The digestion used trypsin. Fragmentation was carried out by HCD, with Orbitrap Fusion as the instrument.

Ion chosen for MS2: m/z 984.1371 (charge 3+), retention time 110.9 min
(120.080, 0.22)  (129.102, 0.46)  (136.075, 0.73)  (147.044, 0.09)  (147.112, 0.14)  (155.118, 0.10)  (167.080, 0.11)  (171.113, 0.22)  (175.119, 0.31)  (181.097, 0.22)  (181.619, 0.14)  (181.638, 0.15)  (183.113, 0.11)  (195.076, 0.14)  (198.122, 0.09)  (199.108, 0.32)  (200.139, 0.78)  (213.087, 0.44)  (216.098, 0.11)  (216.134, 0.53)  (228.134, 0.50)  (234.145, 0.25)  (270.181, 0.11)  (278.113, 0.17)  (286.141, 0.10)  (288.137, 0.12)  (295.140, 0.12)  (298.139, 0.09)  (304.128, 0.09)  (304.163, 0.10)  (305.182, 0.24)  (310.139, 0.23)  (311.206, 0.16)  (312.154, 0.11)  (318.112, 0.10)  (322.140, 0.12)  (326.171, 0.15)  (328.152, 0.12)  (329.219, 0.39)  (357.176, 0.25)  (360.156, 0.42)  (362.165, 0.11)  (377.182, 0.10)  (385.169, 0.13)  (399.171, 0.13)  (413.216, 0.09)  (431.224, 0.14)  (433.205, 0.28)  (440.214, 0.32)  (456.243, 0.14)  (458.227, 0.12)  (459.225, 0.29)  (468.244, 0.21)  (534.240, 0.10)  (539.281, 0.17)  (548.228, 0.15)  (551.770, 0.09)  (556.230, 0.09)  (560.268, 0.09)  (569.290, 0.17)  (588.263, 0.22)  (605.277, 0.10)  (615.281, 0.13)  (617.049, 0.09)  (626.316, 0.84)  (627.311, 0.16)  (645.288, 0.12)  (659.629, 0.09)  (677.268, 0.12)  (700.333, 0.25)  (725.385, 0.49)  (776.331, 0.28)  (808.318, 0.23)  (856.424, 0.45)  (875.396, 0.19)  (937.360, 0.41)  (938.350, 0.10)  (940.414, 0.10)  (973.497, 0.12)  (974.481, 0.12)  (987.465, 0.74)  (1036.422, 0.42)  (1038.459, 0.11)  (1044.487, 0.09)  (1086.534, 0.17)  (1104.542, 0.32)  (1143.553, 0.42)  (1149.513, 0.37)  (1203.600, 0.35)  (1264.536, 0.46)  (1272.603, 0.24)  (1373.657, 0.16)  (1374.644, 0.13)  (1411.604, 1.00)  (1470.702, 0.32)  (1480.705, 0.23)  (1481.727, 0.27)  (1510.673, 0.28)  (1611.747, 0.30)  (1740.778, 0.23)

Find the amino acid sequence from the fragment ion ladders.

Precursor m/z = 984.1371, charge = 3+, neutral mass = 2949.389 Da.

y ions in order from the C-terminus, measured from water plus a proton (19.018):
y1 147.112: +128.094 = K
y2 234.145: +87.033 = S
y3 305.182: +71.037 = A
y4 468.244: +163.062 = Y
y5 569.290: +101.046 = T
y6 626.316: +57.026 = G
y7 725.385: +99.069 = V
y8 856.424: +131.039 = M
y9 987.465: +131.041 = M
y10 1086.534: +99.069 = V
y11 1143.553: +57.019 = G
y12 1272.603: +129.050 = E
y13 1373.657: +101.054 = T
y14 1470.702: +97.045 = P
Between the last y ion and the whole peptide (MH+): 1479.69 = residues not identified by this step

Reading the b ions from the N-terminus, with a proton (1.007) as the start:
b2 216.134: +215.127 = possibly K + S
b3 329.219: +113.085 = L/I
b? 973.497: +644.278 = residues not identified by this step
b? 1104.542: +131.045 = M
b? 1203.600: +99.058 = V
b? 1480.705: +277.105 = possibly N + Y

Putting the steps together: [215.127]L[644.278]MV[277.105]PTEGVMMVGTYASK. This is not a full sequence. L is written for L/I.

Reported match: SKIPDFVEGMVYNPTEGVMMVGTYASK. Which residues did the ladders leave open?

215.127 = SK (calculated 215.127)
644.278 = PDFVEG (calculated 644.281)
277.105 = YN (calculated 277.106)
Total: 2949.396 Da calculated, 2949.389 Da from the precursor.

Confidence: 0.99
What each peak is: 120.080 = Imm-F, 129.102 = y1-H2O, 136.075 = Imm-Y, 147.112 = y1, 198.122 = b2-H2O, 199.108 = b2-NH3, 216.134 = b2, 234.145 = y2, 286.141 = internal VEG, 288.137 = internal GMV, 304.128 = internal GTY-H2O, 305.182 = y3, 310.139 = internal PTE-H2O, 311.206 = b3-H2O, 318.112 = internal EGM, 322.140 = internal GTY, 326.171 = internal IPD, 328.152 = internal PTE, 329.219 = b3, 360.156 = internal PDF, 377.182 = internal VYN, 385.169 = internal PTEG, 459.225 = internal PDFV, 468.244 = y4, 569.290 = y5, 588.263 = internal PDFVE, 615.281 = internal PTEGVM, 626.316 = y6, 645.288 = internal PDFVEG, 725.385 = y7, 856.424 = y8, 973.497 = b9, 987.465 = y9, 1086.534 = y10, 1104.542 = b10, 1143.553 = y11, 1203.600 = b11, 1272.603 = y12, 1373.657 = y13, 1470.702 = y14, 1480.705 = b13
Further peaks fit a co-eluting peptide: NIETVFDLVEMEDEER, 2+, precursor 984.45. Ions: 175.119 = y1, 228.134 = b2, 304.163 = y2, 357.176 = b3, 433.205 = y3, 458.227 = b4, 548.228 = y4, 808.318 = y6, 937.360 = y7, 1036.422 = y8, 1149.513 = y9, 1264.536 = y10, 1411.604 = y11, 1510.673 = y12